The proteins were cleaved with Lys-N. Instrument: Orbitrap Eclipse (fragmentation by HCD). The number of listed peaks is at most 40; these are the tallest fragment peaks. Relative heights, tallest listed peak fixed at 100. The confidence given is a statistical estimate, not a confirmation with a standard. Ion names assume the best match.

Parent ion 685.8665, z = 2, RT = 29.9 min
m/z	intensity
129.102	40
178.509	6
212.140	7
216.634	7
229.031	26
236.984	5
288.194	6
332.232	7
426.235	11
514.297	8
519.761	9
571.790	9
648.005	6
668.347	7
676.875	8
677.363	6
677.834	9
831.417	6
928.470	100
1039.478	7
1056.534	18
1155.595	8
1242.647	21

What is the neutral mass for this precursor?
It comes to 1369.718 Da, via (m/z − 1.00728) × 2.

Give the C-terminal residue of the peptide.
Residue: proline (P).

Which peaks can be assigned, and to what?
y8 at 928.470 | y9 at 1056.534 | b4-NH3 at 426.235 | y9-H2O 2+ at 519.761 | b10 2+ at 571.790 | y4 at 514.297 | y10 at 1155.595 | y7 at 831.417

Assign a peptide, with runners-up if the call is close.
KSVQPTSEERIP (high)

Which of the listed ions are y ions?
y4, y7, y8, y9 and y10.

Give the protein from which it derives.
Septin-9 (SEPTIN9, Q9UHD8), residues 326 to 337.

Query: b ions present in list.
b10.